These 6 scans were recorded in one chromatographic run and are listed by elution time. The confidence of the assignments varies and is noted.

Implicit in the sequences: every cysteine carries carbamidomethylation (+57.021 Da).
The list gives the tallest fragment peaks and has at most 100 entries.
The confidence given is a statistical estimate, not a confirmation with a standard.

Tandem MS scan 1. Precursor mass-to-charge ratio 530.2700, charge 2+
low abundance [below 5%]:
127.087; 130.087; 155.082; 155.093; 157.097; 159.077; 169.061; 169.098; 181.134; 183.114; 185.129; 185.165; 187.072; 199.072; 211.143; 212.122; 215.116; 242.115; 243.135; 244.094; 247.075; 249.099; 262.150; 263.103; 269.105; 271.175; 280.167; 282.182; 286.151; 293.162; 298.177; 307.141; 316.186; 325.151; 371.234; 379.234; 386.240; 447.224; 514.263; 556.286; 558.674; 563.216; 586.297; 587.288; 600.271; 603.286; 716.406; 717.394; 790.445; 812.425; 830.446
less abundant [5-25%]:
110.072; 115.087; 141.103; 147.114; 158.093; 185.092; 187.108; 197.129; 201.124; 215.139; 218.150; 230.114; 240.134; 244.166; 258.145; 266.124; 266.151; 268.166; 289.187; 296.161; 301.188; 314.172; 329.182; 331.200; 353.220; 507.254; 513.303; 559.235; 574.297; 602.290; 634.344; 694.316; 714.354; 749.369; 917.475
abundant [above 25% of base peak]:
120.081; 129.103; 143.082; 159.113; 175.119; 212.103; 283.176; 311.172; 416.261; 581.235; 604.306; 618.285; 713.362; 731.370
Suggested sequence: (carb)-EGVISDLQR - more likely than not, 75%; anything else - less likely, 25%
Fragment matches:
ion	m/z
y1-NH3	158.093
y1	175.119
y4++	266.151
y2-NH3	286.151
y3	416.261
y4-NH3	514.263

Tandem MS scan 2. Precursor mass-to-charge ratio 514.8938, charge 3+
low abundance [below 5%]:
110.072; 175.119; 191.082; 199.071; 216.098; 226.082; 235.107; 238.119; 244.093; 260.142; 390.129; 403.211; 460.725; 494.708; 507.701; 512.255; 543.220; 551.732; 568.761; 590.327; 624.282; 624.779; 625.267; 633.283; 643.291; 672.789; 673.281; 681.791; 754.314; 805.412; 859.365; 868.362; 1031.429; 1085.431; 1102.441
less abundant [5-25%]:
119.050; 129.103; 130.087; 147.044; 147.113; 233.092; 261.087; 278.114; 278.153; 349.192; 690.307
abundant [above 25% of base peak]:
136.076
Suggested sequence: YNESEDRHYAMK - almost certain, 99%
PTMs: none | Intensity explained: 75% | Backbone bonds with an ion: 9 of 11
Fragment matches:
ion	m/z
imm. H	110.072
y1-H2O	129.103
y1-NH3	130.087
imm. Y	136.076
y1	147.113
int(NE-CO)	216.098
int(NE-H2O)	226.082
int(YA)	235.107
int(NE)	244.093
y2-H2O	260.142
b2-NH3	261.087
b2	278.114
y2	278.153
y3	349.192
b3-NH3	390.129
y6++	403.211
y7++	460.725
b8-NH3++	507.701
y4	512.255
y9++	568.761
y10-H2O++	624.282
y10-H2O++ iso1	624.779
y10++	633.283
y11-NH3++	681.791
y11++	690.307
y6	805.412
b8	1031.429

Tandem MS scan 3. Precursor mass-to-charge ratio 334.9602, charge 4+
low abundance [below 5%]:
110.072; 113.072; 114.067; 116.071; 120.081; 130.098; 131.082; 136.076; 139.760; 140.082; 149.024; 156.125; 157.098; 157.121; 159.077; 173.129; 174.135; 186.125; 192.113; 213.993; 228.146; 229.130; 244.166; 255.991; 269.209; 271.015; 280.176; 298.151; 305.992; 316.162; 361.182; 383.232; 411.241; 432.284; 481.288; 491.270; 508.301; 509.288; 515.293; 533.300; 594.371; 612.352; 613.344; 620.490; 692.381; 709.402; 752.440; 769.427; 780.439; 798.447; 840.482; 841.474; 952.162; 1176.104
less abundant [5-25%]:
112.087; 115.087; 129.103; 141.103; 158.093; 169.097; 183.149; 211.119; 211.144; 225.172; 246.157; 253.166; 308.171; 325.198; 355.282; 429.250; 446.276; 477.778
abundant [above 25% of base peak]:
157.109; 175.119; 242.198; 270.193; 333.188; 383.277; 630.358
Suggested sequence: RLLPARPSLSAR - almost certain, 99%
PTMs: none | Intensity explained: 79% | Backbone bonds with an ion: 9 of 11
Fragment matches:
ion	m/z
imm. R-NH3	112.087
int(SA-CO)	131.082
int(PA-CO)	141.103
y1-H2O	157.109
y1-NH3	158.093
int(SA)	159.077
int(PA)	169.097
y1	175.119
int(LP-CO)	183.149
int(LP)	211.144
y2-H2O	228.146
y2-NH3	229.130
a2	242.198
y2	246.157
b2-NH3	253.166
b2	270.193
y3-NH3	316.162
int(PAR)	325.198
y3	333.188
a3	355.282
b3	383.277
y8++	429.250
y4	446.276
y9++	477.778
y5-H2O	515.293
y5	533.300
y6-H2O	612.352
y6	630.358
y7-NH3	769.427

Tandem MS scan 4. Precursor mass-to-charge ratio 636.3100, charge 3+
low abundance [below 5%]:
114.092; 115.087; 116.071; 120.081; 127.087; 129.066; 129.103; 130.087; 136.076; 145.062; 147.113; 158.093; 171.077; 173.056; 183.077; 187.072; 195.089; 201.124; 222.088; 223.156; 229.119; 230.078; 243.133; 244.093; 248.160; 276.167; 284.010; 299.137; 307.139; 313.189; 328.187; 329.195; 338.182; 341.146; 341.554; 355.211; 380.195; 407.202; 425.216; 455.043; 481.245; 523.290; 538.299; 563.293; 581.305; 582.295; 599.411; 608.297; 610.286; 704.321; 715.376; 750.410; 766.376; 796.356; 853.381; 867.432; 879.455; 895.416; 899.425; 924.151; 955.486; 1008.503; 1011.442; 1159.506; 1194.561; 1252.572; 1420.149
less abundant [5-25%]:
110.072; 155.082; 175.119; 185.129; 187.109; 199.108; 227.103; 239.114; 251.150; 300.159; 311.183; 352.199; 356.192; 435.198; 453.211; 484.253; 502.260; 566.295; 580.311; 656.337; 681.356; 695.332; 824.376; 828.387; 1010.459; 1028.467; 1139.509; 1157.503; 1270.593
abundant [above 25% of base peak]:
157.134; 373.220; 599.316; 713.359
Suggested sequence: AIDVTHLEEADGGPEPTR - almost certain, 99%
PTMs: none | Intensity explained: 81% | Backbone bonds with an ion: 14 of 17
Fragment matches:
ion	m/z
imm. H	110.072
int(GP-CO)	127.087
int(DG-CO)	145.062
int(GP)	155.082
a2	157.134
y1-NH3	158.093
int(DG)	173.056
y1	175.119
b2	185.129
int(AD)	187.072
int(PT)	199.108
int(VT)	201.124
int(HL-CO)	223.156
int(PE)	227.103
int(ID)	229.119
int(DGG)	230.078
int(TH)	239.114
int(LE)	243.133
int(ADG)	244.093
int(HL)	251.150
y2	276.167
b3	300.159
int(IDV)	328.187
int(VTH)	338.182
int(GGPE)	341.146
int(THL)	352.199
y3-H2O	355.211
y3-NH3	356.192
y3	373.220
int(HLE)	380.195
int(DVTH)	453.211
int(THLE)	481.245
y4-H2O	484.253
y4	502.260
y5-H2O	581.305
y5-NH3	582.295
y5	599.316
y6	656.337
y13-H2O++	695.332
y7	713.359
b7	750.410
y8	828.387
y16-NH3++	853.381
b8	879.455
y9	899.425
b9	1008.503
y10-H2O	1010.459
y10-NH3	1011.442
y10	1028.467
y11-H2O	1139.509
y11	1157.503
b11	1194.561
y12-H2O	1252.572
y12	1270.593

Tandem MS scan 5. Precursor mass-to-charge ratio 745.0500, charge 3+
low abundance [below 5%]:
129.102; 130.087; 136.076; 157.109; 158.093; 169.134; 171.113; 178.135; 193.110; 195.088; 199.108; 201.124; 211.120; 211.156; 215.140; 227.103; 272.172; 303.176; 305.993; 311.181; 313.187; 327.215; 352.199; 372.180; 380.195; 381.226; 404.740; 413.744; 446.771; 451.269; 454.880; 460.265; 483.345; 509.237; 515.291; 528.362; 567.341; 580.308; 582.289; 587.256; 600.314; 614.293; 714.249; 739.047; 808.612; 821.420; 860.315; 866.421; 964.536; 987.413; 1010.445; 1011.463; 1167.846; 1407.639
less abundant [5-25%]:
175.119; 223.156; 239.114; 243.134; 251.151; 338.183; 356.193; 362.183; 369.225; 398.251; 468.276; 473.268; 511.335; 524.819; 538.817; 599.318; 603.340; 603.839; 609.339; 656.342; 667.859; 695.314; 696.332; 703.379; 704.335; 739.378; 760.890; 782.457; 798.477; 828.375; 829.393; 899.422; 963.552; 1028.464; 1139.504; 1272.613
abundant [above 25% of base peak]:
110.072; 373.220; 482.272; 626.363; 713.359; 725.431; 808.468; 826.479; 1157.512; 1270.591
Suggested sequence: RVAAIDVTHLEEADGGPEPTR - highly likely, 90%
PTMs: none | Intensity explained: 88% | Backbone bonds with an ion: 16 of 20
Fragment matches:
ion	m/z
imm. H	110.072
y1-H2O	157.109
y1-NH3	158.093
int(VA)	171.113
y1	175.119
int(PT)	199.108
int(VT)	201.124
int(TH-CO)	211.120
int(LE-CO)	215.140
int(HL-CO)	223.156
int(PE)	227.103
int(TH)	239.114
int(LE)	243.134
int(HL)	251.151
b3	327.215
int(VTH)	338.183
int(THL)	352.199
y3-NH3	356.193
int(HLE-H2O)	362.183
int(LEE)	372.180
y3	373.220
int(HLE)	380.195
b4-NH3	381.226
b4	398.251
b8-H2O++	404.740
b8++	413.744
int(VTHL)	451.269
b9-H2O++	473.268
b9++	482.272
a5	483.345
int(HLEE)	509.237
b5	511.335
b10++	538.817
y5-NH3	582.289
y5	599.318
b11++	603.340
b11++ iso1	603.839
b6-NH3	609.339
b6	626.363
y6	656.342
b12++	667.859
y7-NH3	696.332
b13++	703.379
y13++	704.335
y7	713.359
b7	725.431
prec-H2O+++	739.047
prec-NH3+++	739.378
b14++	760.890
b8-H2O	808.468
b8	826.479
y8	828.375
y9	899.422
b9	963.552
y10-H2O	1010.445
y10	1028.464
y11-H2O	1139.504
y11	1157.512
y12	1270.591
y13	1407.639

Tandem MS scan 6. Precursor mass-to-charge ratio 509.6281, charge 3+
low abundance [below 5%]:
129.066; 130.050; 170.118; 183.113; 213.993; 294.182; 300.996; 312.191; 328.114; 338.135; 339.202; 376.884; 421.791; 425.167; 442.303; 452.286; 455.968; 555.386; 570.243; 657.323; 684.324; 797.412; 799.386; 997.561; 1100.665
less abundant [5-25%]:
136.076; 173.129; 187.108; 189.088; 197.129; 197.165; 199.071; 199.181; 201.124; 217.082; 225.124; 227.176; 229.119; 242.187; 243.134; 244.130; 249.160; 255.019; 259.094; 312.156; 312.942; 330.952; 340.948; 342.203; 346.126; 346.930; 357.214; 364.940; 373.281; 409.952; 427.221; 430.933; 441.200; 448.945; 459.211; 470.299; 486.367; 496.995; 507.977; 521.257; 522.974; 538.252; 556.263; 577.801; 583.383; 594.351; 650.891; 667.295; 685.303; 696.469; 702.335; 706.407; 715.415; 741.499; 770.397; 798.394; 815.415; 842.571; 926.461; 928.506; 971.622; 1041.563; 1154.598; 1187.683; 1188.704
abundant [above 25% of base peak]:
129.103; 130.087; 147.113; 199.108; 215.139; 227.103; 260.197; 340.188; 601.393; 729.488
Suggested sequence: PEISEELKDLILK - almost certain, 99%
PTMs: none | Intensity explained: 76% | Backbone bonds with an ion: 12 of 12
Fragment matches:
ion	m/z
y1-H2O	129.103
y1-NH3	130.087
y1	147.113
int(IS-CO)	173.129
int(IS-H2O)	183.113
int(SE-CO)	189.088
int(SE-H2O)	199.071
a2	199.108
int(LI-CO)	199.181
int(IS)	201.124
int(EI-CO)	215.139
int(SE)	217.082
int(EI-H2O)	225.124
b2	227.103
int(LI)	227.176
int(DL)	229.119
y2-H2O	242.187
int(EI)	243.134
int(KD)	244.130
int(EE)	259.094
y2	260.197
a3	312.191
int(SEE-H2O)	328.114
b3	340.188
int(DLI)	342.203
int(SEE)	346.126
int(LKD)	357.214
y3	373.281
y7++	421.791
b4	427.221
int(EISE)	459.211
int(LKDL)	470.299
y4	486.367
b9++	521.257
b5-H2O	538.252
b5	556.263
b10++	577.801
y5-H2O	583.383
y10++	594.351
y5	601.393
y11++	650.891
b6-H2O	667.295
b6	685.303
y12-H2O++	706.407
y12++	715.415
y6	729.488
a7	770.397
b7	798.394
y7	842.571
y8	971.622
y9	1100.665
b10	1154.598
y10	1187.683

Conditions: This sample is of Homo sapiens origin. How were the ions fragmented? By HCD.